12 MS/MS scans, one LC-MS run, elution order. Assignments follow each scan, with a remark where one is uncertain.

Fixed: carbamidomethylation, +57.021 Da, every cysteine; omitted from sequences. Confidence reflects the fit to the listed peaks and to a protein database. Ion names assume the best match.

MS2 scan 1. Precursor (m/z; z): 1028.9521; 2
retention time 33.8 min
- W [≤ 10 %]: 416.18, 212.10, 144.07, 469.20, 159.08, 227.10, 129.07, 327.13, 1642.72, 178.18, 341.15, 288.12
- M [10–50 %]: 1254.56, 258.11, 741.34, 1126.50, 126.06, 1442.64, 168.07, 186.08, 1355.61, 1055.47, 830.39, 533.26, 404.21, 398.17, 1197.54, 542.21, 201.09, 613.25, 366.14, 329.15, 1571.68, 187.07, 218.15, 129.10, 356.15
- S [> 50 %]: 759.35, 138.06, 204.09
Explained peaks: no ion series assigned
Peptide call: no reliable match

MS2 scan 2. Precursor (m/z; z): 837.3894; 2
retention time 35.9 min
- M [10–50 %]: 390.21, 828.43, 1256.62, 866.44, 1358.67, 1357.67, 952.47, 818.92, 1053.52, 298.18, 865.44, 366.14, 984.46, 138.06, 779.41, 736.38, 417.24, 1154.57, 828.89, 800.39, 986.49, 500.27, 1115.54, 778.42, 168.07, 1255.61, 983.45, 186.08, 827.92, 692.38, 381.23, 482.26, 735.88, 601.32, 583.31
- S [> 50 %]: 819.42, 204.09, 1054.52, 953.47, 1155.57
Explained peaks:
381.23 → y3+ +PHK
800.39 → y8+
986.49 → y10+ +SV
1115.54 → y11+ +E
828.89 → precursor-NH3++
Peptide call: GDDTGLESVSSSGTPHK - 0.75; another sequence or form - 0.25

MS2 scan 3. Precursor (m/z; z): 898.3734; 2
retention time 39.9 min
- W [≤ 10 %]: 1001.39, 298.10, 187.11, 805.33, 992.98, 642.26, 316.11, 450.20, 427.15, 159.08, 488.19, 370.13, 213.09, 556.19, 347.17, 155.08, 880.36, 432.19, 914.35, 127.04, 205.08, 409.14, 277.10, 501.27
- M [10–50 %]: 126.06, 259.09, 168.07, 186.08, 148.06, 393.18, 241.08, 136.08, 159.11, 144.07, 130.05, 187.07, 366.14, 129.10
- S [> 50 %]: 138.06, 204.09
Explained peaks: no ion series assigned
Peptide call: no reliable match

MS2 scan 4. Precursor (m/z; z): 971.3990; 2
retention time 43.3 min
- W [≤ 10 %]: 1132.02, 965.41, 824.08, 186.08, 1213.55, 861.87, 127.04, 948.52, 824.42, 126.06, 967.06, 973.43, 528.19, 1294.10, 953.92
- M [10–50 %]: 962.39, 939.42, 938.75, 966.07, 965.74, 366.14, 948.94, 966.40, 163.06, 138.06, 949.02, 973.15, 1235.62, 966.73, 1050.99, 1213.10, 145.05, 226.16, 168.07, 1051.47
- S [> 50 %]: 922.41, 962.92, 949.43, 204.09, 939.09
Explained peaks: no ion series assigned
Peptide call: unassigned

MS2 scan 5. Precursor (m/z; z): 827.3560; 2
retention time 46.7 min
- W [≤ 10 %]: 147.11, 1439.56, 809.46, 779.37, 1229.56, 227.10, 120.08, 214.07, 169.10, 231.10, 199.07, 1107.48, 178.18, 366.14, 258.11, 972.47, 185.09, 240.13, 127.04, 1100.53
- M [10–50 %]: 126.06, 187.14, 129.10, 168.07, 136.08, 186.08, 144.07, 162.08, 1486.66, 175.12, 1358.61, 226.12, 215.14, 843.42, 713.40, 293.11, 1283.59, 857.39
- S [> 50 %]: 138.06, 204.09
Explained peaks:
147.11 → y1+ +K
857.39 → y7+
1107.48 → y9+ +SY
1439.56 → y12+ +GDC
215.14 → b2+ +TL
129.10 → y1-H2O+
187.14 → a2+
136.08 → imm Y
Peptide call: TLGDCSYSYETTEK - 0.70; another sequence or form - 0.30

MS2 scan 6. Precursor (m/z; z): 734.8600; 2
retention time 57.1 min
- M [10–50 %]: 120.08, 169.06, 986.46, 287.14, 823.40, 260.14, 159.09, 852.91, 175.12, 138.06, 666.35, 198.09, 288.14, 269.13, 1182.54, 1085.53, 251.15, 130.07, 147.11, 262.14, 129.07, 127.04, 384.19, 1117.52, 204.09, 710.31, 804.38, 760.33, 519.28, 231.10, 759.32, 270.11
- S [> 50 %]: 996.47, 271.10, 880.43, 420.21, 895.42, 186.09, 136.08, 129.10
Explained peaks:
271.10 → y2+ +HD
384.19 → y3+ +L
710.31 → b7+
823.40 → b8+ +I
986.46 → b9+ +Y
1085.53 → b10+ +V
198.09 → b3-H2O+
136.08 → imm Y
Peptide call: GSALHEDIYVLHD - 0.80; another sequence or form - 0.20

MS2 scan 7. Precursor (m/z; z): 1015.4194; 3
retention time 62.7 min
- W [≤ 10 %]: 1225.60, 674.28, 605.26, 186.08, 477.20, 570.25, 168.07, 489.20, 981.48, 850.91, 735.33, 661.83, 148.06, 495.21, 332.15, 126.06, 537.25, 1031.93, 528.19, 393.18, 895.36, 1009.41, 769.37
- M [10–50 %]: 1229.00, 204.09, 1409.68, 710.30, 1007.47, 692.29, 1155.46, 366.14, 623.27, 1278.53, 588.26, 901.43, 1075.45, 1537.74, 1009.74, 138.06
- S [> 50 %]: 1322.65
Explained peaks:
1031.93 → y17++
1075.45 → y18++ +S
1155.46 → y19++ +C
1229.00 → y20++ +F
1278.53 → y21++ +V
489.20 → b5+
588.26 → b6+ +V
735.33 → b7+ +F
895.36 → b8+ +C
570.25 → b6-H2O+
1009.41 → precursor-H2O+++
1009.74 → precursor-NH3+++
332.15 → int ETT
Peptide call: GSESQVFCSCSYDATTHFETTCNDIK - 0.60; another sequence or form - 0.40

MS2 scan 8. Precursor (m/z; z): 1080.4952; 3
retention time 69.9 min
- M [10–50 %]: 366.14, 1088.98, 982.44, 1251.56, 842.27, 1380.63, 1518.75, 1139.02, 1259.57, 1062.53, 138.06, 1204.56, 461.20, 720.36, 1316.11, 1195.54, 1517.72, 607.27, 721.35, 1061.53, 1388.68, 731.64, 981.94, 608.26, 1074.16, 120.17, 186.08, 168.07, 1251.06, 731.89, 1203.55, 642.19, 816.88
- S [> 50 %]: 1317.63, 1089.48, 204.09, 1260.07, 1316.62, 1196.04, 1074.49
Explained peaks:
816.88 → y14++
982.44 → y17++ +TDD
1089.48 → y19++ +DV
1139.02 → y20++ +V
1196.04 → y21++ +N
1260.07 → y22++ +Q
1316.62 → y23++ +I
1380.63 → y24++ +Q
607.27 → b5+
720.36 → b6+ +I
1061.53 → b9+ +QNV
1251.06 → y22-H2O++
1251.56 → y22-NH3++
461.20 → b4-H2O+
1074.16 → precursor-H2O+++
1074.49 → precursor-NH3+++
1062.53 → b9+ 13C
Peptide call: DYSLQIQNVDVTDDGPYTCSVQ[Deamidated]TQHTPR via the M+1 peak - 0.90
Modified residues: deamidation on Q22 | Formula: C136H208N38O52S

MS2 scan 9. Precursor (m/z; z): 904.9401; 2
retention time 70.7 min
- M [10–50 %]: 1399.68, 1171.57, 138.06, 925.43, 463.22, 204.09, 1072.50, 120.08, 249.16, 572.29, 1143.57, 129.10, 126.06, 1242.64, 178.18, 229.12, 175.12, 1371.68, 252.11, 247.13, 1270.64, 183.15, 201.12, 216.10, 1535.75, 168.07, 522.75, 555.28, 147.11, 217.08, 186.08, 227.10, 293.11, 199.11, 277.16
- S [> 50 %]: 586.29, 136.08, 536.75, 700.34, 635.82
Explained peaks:
247.13 → y2+ +ID
252.11 → b2+ +HN
555.28 → b4+ +FR
925.43 → b8+
463.22 → b8++
1072.50 → b9+ +F
536.75 → b9++
1171.57 → b10+ +V
586.29 → b10++
1270.64 → b11+ +V
635.82 → b11++
1399.68 → b12+ +E
700.34 → b12++
229.12 → y2-H2O+
1143.57 → a10+
1242.64 → a11+
1371.68 → a12+
217.08 → int TD
249.16 → int YI-CO
277.16 → int YI
293.11 → int EY
120.08 → imm F
136.08 → imm Y
Peptide call: HNFRPGTDFVVEYID - 0.99
Modified residues: none | Formula: C83H117N21O25

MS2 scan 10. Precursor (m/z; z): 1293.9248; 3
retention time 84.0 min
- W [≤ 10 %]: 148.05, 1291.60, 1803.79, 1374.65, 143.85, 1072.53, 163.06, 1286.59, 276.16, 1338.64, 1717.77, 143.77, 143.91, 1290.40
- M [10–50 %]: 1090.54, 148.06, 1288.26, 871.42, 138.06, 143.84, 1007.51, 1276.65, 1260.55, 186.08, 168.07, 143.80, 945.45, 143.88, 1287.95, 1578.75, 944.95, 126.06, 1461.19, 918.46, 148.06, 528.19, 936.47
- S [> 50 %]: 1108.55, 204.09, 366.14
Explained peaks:
276.16 → y2+ +EK
871.42 → y15++
944.95 → y16++ +F
1338.64 → y24++
1461.19 → y27++ +SSA
945.45 → y16++ 13C
Peptide call: AYITCDSFSSATESTAANIFPVLEDHTSENKTDEK via the M+1 peak - 0.20; AYITCDSFSSATESTAAN[Deamidated]IFPVLEDHTSENKTDEK - 0.15; another sequence or form - 0.65
Either deamidation, or the instrument picked a heavier isotope.

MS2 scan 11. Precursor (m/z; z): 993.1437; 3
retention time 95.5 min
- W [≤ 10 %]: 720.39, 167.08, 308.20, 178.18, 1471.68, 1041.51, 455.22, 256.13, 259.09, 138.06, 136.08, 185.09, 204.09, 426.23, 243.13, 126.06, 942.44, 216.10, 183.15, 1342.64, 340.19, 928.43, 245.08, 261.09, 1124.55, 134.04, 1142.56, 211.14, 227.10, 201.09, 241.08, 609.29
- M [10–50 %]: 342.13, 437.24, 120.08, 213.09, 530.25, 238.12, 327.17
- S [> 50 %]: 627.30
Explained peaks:
134.04 → y1+ +D
530.25 → y5+
627.30 → y6+ +P
942.44 → b9+
1041.51 → b10+ +V
1142.56 → b11+ +T
1342.64 → b13+ +AE
1471.68 → b14+ +E
609.29 → y6-H2O+
1124.55 → b11-H2O+
238.12 → int PSA-H2O
256.13 → int PSA
308.20 → int IPP
327.17 → int PSAA
340.19 → int EIP
342.13 → int PDE
426.23 → int PSAAV
437.24 → int EIPP
455.22 → int PDEI
Peptide call: LGLGIDEDEVTAEEPSAAVPDEIPPLEGD - 0.90
Modified residues: none | Formula: C128H201N29O52

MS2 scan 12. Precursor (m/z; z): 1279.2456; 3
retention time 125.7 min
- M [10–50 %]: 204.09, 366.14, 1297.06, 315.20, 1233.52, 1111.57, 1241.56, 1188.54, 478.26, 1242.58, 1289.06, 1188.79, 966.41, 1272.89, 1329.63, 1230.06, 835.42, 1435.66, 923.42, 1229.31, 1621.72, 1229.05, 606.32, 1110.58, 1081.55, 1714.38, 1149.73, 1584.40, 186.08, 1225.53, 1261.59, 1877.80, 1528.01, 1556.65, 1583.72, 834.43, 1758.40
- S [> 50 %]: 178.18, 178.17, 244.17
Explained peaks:
244.17 → y2+ +PK
315.20 → y3+ +A
478.26 → y4+ +Y
606.32 → y5+ +Q
834.43 → y7+ +EV
1110.58 → y9+ +YL
966.41 → b9+
1272.89 → precursor-H2O+++
Peptide call: SIQ[Deamidated]YTDAGEYVCTASNTIGQDSQSM[Oxidation]YLEVQYAPK via the M+1 peak - 0.35; SIQYTDAGEYVCTASN[Deamidated]TIGQDSQSM[Oxidation]YLEVQYAPK via the M+1 peak - 0.15; another sequence or form - 0.50

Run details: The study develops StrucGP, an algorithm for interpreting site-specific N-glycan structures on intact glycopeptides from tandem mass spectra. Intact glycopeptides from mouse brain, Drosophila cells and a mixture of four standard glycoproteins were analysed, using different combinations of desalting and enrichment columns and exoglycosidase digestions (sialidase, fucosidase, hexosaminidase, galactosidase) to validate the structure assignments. Sample details: organism: Mus musculus; material: brain; treatment: sialidase. For digestion, trypsin was used. Run on Orbitrap Fusion Lumos, fragmented with HCD.